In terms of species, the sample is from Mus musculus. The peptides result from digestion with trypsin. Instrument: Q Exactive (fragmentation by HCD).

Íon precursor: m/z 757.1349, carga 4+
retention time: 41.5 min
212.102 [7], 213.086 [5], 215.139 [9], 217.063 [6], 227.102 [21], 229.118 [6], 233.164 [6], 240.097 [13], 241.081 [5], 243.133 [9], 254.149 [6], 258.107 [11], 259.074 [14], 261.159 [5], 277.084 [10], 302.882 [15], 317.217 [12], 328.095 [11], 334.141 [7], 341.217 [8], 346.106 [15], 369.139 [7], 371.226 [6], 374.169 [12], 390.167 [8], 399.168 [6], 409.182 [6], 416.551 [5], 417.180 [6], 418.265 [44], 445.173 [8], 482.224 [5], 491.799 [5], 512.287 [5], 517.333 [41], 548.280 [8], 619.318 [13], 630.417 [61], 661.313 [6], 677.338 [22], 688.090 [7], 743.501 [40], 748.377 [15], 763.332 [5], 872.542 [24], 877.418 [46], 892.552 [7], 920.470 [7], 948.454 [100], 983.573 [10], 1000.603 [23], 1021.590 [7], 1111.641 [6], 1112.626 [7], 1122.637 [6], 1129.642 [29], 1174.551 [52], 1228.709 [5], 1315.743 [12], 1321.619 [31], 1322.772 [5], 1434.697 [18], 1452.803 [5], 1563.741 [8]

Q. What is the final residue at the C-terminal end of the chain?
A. K, that is, lysine.

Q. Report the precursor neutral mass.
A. The neutral mass is 3024.510 Da, from (m/z − 1.00728) × 4.

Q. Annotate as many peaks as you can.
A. 215.139: int IE-CO, 227.102: int PE, 229.118: int VE, 233.164: int FI-CO, 240.097: int EQ-H2O, 243.133: int IE, 258.107: int EQ, 259.074: int EM(ox)-H2O, 261.159: int FI, 277.084: int EM(ox), 317.217: y3, 334.141: int M(ox)SV, 371.226: int LVTG, 374.169: int PEF, 390.167: int IEM(ox), 409.182: b4-H2O, 418.265: y4, 491.799: y9-H2O++, 517.333: y5, 548.280: int PIHAE, 619.318: int PIHAEA, 630.417: y6, 661.313: b12++, 677.338: b6, 743.501: y7, 748.377: b7, 763.332: int PEFIEM(ox), 872.542: y8, 877.418: b8, 948.454: b9, 983.573: y9-NH3, 1000.603: y9, 1111.641: y10-H2O, 1112.626: y10-NH3, 1129.642: y10, 1174.551: b11, 1228.709: y11, 1315.743: y12, 1321.619: b12, 1434.697: b13, 1563.741: b14

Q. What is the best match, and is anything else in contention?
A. (pyro)-QFAPIHAEAPEFIEM(ox)SVEQEILVTGIK
Match confidence: confident
Other contenders: n/a